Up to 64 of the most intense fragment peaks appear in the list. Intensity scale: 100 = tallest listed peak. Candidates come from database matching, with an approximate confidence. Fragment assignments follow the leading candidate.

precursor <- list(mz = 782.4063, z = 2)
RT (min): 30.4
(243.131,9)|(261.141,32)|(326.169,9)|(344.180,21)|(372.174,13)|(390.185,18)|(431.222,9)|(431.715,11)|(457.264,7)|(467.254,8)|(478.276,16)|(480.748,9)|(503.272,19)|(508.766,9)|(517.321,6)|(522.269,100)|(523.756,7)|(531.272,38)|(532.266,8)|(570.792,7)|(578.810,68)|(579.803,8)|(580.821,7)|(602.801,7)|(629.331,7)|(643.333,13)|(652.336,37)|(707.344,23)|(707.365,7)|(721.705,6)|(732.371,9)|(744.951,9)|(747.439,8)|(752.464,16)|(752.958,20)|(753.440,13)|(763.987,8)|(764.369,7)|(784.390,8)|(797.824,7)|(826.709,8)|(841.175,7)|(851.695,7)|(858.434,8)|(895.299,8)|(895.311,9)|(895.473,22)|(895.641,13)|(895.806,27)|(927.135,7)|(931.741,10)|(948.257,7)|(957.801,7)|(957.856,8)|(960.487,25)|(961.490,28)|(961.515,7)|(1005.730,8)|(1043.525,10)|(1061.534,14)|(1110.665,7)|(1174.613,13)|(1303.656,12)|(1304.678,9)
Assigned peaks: {"y2-H2O": 243.131, "y2": 261.141, "int TIE-H2O": 326.169, "int TIE": 344.180, "y3-H2O": 372.174, "y3": 390.185, "int TIEL": 457.264, "b4": 478.276, "b9 2+": 480.748, "y4": 503.272, "b10-H2O 2+": 522.269, "b10 2+": 531.272, "b11-H2O 2+": 578.810, "b12-H2O 2+": 643.333, "b12 2+": 652.336, "b6": 707.344, "b7": 764.369, "b9": 960.487, "b9 iso1": 961.490, "b10-H2O": 1043.525, "b10": 1061.534, "b11": 1174.613, "b12": 1303.656}
Assignment: VHIQNDGPVTIELE 0.99
Modified residues: none
Calculated mass: 1562.7940 Da
Mass error: +2.6 ppm
Intensity explained: 59%
Species: Mus musculus
Neutral mass: 1562.798 Da

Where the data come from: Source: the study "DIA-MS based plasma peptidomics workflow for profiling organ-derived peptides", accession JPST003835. Sample from Mus musculus. The sample: material: kidney; extract: endogenous peptide extract. Proteolytic digestion was not part of the sample preparation. Mass spectrometer: timsTOF HT.